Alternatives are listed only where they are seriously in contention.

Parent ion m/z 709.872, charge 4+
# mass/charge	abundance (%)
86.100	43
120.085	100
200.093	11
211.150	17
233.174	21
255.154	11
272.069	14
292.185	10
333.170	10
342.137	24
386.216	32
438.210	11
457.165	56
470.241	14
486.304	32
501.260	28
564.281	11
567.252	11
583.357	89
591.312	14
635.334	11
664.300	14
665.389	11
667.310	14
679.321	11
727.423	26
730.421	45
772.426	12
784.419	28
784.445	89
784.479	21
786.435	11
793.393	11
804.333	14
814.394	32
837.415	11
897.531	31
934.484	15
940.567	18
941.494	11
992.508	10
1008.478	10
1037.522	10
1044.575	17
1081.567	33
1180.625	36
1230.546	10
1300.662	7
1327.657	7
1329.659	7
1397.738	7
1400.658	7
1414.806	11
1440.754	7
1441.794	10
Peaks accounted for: y4 at 486.304; y5 +P at 583.357; y6 +F at 730.421; y8 +PL at 940.567; b7 at 837.415; b8 +P at 934.484; b9 +F at 1081.567; b10 +V at 1180.625; b11 +F at 1327.657; b12 +I at 1440.754; Imm-L/I at 86.100
Putative peptide: LFGFKEDPFVFIPEDDPLFPPIEK (probable, 90%)
Modified residues: none
Theoretical neutral mass: 2835.4411 Da
Explained intensity: 28%
Protein's organism: Homo sapiens
Neutral mass: 2835.459 Da

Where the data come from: The sample derives from Homo sapiens. Sample details: strain: 585A1 induced pluripotent stem cell line; material: cells. Peptides were generated by digestion with trypsin. Acquired on TripleTOF 5600.